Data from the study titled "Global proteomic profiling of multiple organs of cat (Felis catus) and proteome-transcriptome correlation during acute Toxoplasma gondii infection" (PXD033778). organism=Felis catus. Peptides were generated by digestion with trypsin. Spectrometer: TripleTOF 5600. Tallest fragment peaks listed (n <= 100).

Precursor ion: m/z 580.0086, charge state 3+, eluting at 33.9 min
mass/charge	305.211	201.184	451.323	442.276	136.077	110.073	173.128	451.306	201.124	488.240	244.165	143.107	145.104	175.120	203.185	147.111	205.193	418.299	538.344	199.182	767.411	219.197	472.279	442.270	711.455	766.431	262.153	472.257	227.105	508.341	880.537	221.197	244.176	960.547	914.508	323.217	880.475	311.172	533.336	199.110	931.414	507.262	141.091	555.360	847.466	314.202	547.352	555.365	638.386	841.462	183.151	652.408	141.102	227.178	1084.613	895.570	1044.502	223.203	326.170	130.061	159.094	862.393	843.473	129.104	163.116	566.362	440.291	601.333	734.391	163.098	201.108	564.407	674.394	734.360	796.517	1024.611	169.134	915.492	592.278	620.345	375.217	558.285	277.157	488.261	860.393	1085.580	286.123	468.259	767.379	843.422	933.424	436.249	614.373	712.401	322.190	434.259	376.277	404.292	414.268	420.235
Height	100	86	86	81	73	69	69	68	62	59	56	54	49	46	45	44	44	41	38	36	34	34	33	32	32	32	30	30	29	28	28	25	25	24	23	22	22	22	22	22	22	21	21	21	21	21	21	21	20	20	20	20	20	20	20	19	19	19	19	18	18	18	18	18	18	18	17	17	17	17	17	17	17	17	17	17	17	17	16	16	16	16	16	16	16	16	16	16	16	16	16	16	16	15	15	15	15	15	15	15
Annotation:
175.12  y1 +R
262.15  y2 +S
488.24  y4 +PE
601.33  y5 +L
843.47  y7 +EL
914.51  y8 +A
1084.61  y10 +GL
442.27  b1 +(+304.21)-H
555.36  b2 +L
711.46  b4 +VG
895.57  b6 +LA
1024.61  b7 +E
110.07  imm. H
First choice: (+304.21)-HLVGLAELLPESR (prob. 90%)
Monoisotopic mass: 1737.0092 Da
Cleavages seen: 11 of 12
From protein: Midasin (MDN1, A0ABI7XRH6)
Organism: Felis catus